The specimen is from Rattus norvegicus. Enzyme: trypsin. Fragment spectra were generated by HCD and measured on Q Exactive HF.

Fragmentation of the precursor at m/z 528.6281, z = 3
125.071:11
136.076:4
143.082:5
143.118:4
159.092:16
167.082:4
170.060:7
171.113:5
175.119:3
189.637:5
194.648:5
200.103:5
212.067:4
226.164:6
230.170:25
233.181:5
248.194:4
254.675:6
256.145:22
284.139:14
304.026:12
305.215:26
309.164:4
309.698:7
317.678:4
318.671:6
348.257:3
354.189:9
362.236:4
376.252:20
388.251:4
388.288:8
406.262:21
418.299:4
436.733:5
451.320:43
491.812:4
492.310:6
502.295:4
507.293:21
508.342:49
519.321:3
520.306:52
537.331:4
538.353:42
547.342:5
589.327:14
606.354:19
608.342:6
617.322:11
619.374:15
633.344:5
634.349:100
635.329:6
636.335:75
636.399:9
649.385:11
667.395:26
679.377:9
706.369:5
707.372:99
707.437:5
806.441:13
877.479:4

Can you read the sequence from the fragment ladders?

Neutral precursor mass: 1582.862 Da, from m/z 528.6281 at charge 3+.

The y series is read from the C-terminus and starts from water plus a proton (19.018):
y1 451.320: +432.302 = K(+304.21)
y2 538.353: +87.033 = S
y3 667.395: +129.042 = E
MH+ exceeds the last y ion by 916.47, corresponding to a gap that this step does not resolve

From a start of one proton (1.007), the b ions read from the N-terminal end:
b1 406.262: +405.255 = T with the terminal +304.21
b2 520.306: +114.044 = N
b3 634.349: +114.043 = N

The complement of y 667.395 lies 283.13 from b 634.349: maybe P + W; order not shown

What the steps support is (+304.21)-TNN{283.13}ESK(+304.21); they leave the rest open.

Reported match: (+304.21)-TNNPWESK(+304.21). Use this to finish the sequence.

283.13 Da is PW, whose residues add up to 283.132.
Its calculated mass is 1582.860 Da, and the precursor gives 1582.862.

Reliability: confident
Peak annotations: 634.35 (b3); 520.31 (b2); 451.32 (y1); 538.35 (y2); 305.22 (whole tag); 667.40 (y3); 406.26 (b1); 606.35 (a3); 159.09 (imm(W)); 649.39 (y3-H2O); 617.32 (b3-NH3); 226.16 (y1++); 492.31 (a2); 502.30 (b2-H2O)